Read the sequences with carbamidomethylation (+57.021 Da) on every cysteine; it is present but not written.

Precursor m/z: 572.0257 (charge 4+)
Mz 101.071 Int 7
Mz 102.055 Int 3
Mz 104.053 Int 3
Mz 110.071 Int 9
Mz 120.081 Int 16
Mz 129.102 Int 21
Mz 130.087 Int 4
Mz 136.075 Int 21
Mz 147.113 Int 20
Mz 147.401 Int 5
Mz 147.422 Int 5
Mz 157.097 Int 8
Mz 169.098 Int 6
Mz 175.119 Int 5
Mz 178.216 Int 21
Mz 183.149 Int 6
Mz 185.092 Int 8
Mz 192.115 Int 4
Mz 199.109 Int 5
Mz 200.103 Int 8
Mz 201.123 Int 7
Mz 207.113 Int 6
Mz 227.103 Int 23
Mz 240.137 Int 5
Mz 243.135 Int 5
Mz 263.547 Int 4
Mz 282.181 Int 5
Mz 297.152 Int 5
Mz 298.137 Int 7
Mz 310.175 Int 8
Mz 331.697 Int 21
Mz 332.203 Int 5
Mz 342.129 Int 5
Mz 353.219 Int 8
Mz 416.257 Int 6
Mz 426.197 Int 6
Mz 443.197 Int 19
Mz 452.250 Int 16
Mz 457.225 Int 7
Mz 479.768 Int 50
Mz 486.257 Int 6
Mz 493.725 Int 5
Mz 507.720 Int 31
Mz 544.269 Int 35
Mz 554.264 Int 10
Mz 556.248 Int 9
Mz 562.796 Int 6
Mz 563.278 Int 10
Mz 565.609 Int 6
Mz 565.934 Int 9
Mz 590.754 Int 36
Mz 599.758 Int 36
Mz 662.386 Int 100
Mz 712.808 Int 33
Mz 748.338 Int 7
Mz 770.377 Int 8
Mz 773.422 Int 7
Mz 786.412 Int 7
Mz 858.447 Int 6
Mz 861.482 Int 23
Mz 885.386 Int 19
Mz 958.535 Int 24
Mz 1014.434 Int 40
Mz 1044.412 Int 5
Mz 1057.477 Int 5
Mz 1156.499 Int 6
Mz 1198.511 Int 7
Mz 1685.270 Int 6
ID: RHYSPEDEPSPEAQPIAAYK (confident, 98%)
Theoretical neutral mass: 2284.0760 Da; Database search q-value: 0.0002; Observed mass: 2284.074 Da; Order taken from the database: R1-Y3, P5-D7, P11-E12, P15-I16
Fragment ions: 662.386 (y6) | 1014.434 (b8) | 599.758 (b10++) | 590.754 (b10-H2O++) | 544.269 (b4) | 712.808 (b12++) | 507.720 (b8++) | 227.103 (internal PE) | 861.482 (y8) | 331.697 (y6++) | 129.102 (y1-H2O) | 136.075 (immonium Y) | 147.113 (y1) | 443.197 (b7++) | 885.386 (b7) | 452.250 (y4) | 110.071 (immonium H) | 556.248 (b9++) | 185.092 (internal SP) | 353.219 (internal PIAA) | 200.103 (internal AQ) | 310.175 (y2) | 157.097 (internal SP-CO) | 1198.511 (b10) | 748.338 (b13++) | 773.422 (y7-NH3) | 298.137 (internal PEA) | 101.071 (immonium Q) | 457.225 (b3) | 426.197 (internal PEAQ) | 282.181 (internal PIA) | 199.109 (internal PE-CO) | 297.152 (internal AQP) | 342.129 (internal PED) | 332.203 (y6++ isotope) | 130.087 (y1-NH3) | 102.055 (immonium E)

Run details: The instrument was Orbitrap Fusion ETD, and the fragmentation method was HCD. Source: synthetic peptides.